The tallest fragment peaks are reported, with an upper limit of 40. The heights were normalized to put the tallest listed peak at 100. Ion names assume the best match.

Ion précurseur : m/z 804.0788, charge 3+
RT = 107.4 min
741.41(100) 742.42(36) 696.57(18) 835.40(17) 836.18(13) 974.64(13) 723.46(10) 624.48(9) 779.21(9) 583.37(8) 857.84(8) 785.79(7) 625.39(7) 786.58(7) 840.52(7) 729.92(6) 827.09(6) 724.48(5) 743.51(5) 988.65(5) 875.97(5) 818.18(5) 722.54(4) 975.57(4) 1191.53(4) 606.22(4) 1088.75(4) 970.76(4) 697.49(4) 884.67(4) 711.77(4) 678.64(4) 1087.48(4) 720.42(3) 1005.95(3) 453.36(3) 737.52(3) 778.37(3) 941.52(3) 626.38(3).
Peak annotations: 741.41 (y8), 840.52 (y9), 583.37 (b5), 696.57 (b6), 835.40 (b15²⁺), 723.46 (y8-H2O), 453.36 (b4-NH3), 697.49 (b6+i), 724.48 (y8-H2O+i), 742.42 (y8+i)
Candidate peptides:
  LDQILLN[+0.9840]GNNITM[+15.9949]LVPGGEGPEV | very weak, 35%
  LDQILLNGNN[+0.9840]ITM[+15.9949]LVPGGEGPEV | very weak, 10%
  LDQILLNGN[+0.9840]NITM[+15.9949]LVPGGEGPEV | very weak, 5%
  another sequence or form | weak, 50%

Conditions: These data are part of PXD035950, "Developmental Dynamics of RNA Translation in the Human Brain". The sample was prepared from Homo sapiens. Sample conditions: material: cerebral cortex; time: prenatal. The protein sample was treated with trypsin for digestion. Mass spectrometer LTQ Orbitrap Velos, fragmentation CID. Fragments were measured at unit resolution, so match them within 0.5 m/z.